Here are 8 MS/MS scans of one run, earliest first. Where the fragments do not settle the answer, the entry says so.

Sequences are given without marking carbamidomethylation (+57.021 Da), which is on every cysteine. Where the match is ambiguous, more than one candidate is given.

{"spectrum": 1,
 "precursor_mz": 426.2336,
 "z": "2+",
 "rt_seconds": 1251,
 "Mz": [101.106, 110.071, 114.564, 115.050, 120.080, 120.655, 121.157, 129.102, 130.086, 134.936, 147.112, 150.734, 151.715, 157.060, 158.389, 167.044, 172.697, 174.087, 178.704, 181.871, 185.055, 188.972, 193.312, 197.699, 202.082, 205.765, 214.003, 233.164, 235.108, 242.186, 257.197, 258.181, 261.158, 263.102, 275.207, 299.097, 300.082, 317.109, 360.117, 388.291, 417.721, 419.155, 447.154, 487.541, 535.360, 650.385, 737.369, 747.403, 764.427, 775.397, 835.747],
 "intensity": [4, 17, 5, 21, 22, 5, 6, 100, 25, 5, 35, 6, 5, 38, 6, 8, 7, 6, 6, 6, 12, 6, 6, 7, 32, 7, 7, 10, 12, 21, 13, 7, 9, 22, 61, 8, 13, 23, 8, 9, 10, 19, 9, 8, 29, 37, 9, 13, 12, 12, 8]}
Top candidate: SNDFIKK
Estimated probability: 99%
Marked peaks:
129.102 → y1-H2O
275.207 → y2
650.385 → y5
147.112 → y1
202.082 → b2
535.360 → y4
130.086 → y1-NH3
317.109 → b3
120.080 → immonium F
263.102 → int(DF)
242.186 → int(IK)
747.403 → y6-NH3
257.197 → y2-H2O
300.082 → b3-NH3
235.108 → int(DF-CO)
764.427 → y6
185.055 → b2-NH3
233.164 → int(FI-CO)
417.721 → precursor-NH3++
388.291 → y3
447.154 → b4-NH3
261.158 → int(FI)
299.097 → b3-H2O
258.181 → y2-NH3
174.087 → a2
101.106 → immonium K

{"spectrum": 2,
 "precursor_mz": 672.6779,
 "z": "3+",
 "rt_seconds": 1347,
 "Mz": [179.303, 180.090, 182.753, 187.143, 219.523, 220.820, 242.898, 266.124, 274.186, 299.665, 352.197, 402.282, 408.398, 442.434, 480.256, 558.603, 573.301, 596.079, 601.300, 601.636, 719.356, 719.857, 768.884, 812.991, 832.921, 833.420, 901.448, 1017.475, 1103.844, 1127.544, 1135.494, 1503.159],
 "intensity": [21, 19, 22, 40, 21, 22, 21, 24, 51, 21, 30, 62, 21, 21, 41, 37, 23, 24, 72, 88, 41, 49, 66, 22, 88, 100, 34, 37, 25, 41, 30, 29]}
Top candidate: TLHQVYEQTQRDDVRK
Estimated probability: 90%
Marked peaks:
833.420 → y13++ iso1
832.921 → y13++
601.636 → y14+++ iso1
601.300 → y14+++
768.884 → y12++
402.282 → y3
719.857 → y11++ iso1
719.356 → y11++
480.256 → b4
187.143 → a2
901.448 → y14++
352.197 → b3
573.301 → y9++

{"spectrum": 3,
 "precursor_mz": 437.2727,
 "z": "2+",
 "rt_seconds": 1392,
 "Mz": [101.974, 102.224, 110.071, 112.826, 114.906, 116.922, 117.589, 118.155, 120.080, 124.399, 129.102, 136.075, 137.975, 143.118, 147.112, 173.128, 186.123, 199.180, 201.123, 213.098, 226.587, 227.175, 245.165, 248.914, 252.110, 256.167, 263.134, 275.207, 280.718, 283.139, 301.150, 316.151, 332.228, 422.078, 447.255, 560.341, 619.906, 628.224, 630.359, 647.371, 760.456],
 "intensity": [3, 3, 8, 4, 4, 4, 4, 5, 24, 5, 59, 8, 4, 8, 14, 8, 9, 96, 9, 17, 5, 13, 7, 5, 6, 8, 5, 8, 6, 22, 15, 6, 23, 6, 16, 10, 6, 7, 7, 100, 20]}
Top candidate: IISIDGKK
Estimated probability: 99%
Marked peaks:
647.371 → y6
199.180 → a2
129.102 → y1-H2O
332.228 → y3
760.456 → y7
447.255 → y4
301.150 → int(DGK)
147.112 → y1
227.175 → b2
560.341 → y5
201.123 → int(IS)
186.123 → int(GK)
275.207 → y2
173.128 → int(IS-CO)
316.151 → int(SID)

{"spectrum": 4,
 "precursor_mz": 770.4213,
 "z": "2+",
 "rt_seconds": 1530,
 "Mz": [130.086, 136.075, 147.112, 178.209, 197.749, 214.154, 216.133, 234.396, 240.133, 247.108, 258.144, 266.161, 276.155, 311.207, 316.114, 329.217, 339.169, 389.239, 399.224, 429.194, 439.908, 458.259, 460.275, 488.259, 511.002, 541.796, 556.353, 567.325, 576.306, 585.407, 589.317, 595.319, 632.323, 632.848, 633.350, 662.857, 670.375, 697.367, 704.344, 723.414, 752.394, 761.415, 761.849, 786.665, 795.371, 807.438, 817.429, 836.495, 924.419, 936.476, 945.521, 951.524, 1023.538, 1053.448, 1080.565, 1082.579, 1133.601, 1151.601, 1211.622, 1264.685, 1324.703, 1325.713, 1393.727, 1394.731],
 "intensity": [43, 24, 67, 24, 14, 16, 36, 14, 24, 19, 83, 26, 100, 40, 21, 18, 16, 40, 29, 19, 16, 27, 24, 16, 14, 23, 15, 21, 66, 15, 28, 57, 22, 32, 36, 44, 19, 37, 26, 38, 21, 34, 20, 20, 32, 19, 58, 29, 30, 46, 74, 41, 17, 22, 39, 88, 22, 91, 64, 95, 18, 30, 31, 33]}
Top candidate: SKLEHKIDEAIEK
Estimated probability: 99%
Marked peaks:
276.155 → y2
1264.685 → b11
1151.601 → b10
1082.579 → y9
258.144 → y2-H2O
945.521 → y8
147.112 → y1
576.306 → b10++
1211.622 → y10
817.429 → y7
595.319 → b5
662.857 → y11++
130.086 → y1-NH3
951.524 → b8
311.207 → b3-H2O
389.239 → y3
1080.565 → b9
723.414 → b6
697.367 → b12++
633.350 → b11++ iso1
216.133 → b2
761.415 → precursor-H2O++
1394.731 → b12 iso1
632.848 → b11++
1393.727 → b12
836.495 → b7
589.317 → y5
458.259 → b4
266.161 → int(HK)
704.344 → y6
460.275 → y4
541.796 → y9++
1133.601 → b10-H2O
567.325 → a5
316.114 → int(DEA)
429.194 → int(IDEA)
329.217 → b3
1324.703 → y11
Further peaks fit a co-eluting peptide: QLVM(+15.99)EEGSYQGQR, charge 2, m/z 770.85; its peaks: y4 488.259, y7 795.371, y8 924.419, b9 1053.448

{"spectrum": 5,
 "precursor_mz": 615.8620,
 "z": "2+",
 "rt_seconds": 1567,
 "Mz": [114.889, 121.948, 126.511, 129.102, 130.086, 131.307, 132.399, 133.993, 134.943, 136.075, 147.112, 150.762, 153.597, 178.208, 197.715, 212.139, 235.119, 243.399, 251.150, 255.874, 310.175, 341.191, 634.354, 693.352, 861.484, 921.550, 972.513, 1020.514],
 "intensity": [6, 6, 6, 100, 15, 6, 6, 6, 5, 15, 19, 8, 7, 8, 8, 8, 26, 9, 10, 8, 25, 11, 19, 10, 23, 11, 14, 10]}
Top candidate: KIQNIAGPVYK
Estimated probability: 90%
Marked peaks:
129.102 → y1-H2O
310.175 → y2
861.484 → y8
634.354 → y6
147.112 → y1
130.086 → y1-NH3
136.075 → immonium Y
972.513 → y9-NH3
921.550 → b9

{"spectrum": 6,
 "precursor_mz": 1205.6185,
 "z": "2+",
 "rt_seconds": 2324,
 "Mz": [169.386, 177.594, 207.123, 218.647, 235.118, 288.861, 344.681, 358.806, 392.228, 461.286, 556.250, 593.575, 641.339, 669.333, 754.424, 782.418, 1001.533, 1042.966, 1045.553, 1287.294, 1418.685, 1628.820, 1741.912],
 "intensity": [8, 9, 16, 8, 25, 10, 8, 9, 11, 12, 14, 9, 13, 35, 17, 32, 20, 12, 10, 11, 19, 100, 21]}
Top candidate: TGYPHLLPITNSDSQTGGVVPTR
Estimated probability: 60%
Marked peaks:
1628.820 → y16
669.333 → b6
782.418 → b7
235.118 → int(PH)
1741.912 → y17
1001.533 → y10
1418.685 → y14
754.424 → a7
207.123 → int(PH-CO)
556.250 → b5
641.339 → a6
461.286 → int(PHLL)

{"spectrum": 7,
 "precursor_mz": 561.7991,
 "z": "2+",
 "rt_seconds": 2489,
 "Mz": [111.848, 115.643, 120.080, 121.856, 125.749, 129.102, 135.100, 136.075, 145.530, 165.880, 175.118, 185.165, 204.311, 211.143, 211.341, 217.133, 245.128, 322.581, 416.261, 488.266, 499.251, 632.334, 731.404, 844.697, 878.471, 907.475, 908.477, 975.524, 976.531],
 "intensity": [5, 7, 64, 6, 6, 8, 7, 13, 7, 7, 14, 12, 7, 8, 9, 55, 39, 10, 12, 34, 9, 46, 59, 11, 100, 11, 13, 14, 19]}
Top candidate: FPFVTDQLR
Estimated probability: 99%
Marked peaks:
878.471 → y7
120.080 → immonium F
731.404 → y6
217.133 → a2
632.334 → y5
245.128 → b2
488.266 → y8++
975.524 → y8
175.118 → y1
416.261 → y3

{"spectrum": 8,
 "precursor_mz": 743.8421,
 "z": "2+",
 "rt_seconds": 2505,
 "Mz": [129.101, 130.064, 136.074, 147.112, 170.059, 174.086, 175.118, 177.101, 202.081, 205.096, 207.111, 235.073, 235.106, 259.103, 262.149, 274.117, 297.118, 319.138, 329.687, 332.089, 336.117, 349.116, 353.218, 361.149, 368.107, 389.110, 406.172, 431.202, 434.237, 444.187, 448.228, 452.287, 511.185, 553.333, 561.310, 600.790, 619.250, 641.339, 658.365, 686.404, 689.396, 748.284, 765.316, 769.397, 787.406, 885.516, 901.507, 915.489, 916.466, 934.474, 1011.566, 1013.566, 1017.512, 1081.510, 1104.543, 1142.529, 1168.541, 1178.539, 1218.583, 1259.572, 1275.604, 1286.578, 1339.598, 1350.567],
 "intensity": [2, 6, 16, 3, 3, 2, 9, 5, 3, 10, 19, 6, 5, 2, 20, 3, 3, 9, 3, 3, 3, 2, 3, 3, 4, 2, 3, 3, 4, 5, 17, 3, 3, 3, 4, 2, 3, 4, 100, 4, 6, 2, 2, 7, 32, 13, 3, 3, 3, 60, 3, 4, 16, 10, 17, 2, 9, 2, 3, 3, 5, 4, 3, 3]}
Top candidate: FGNSM(+15.99)FEPLWSR
Estimated probability: 99%
Marked peaks:
658.365 → y5
934.474 → y7
787.406 → y6
262.149 → y2
1104.543 → y9-CH4SO
448.228 → y3
1017.512 → y8-CH4SO
1081.510 → y8
205.096 → b2
1168.541 → y9
175.118 → y1
319.138 → b3
769.397 → y6-H2O
235.073 → int(SM(+15.99))
1275.604 → y11-CH4SO
177.101 → a2
561.310 → y4
641.339 → y5-NH3
1218.583 → y10-CH4SO
431.202 → y3-NH3
916.466 → y7-H2O
406.172 → b4
274.117 → int(WS)
511.185 → int(SM(+15.99)FE)
202.081 → int(NS)
1339.598 → y11
765.316 → b7-CH4SO
349.116 → int(NSM(+15.99))
174.086 → int(NS-CO)
259.103 → int(GNS)

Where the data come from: The sample comes from Flavobacterium johnsoniae UW101. Sample details: strain: UW101; extract: SDS-PAGE gel bands, trypsin digest. The enzyme used for digestion was trypsin. Acquired on Orbitrap Fusion Lumos.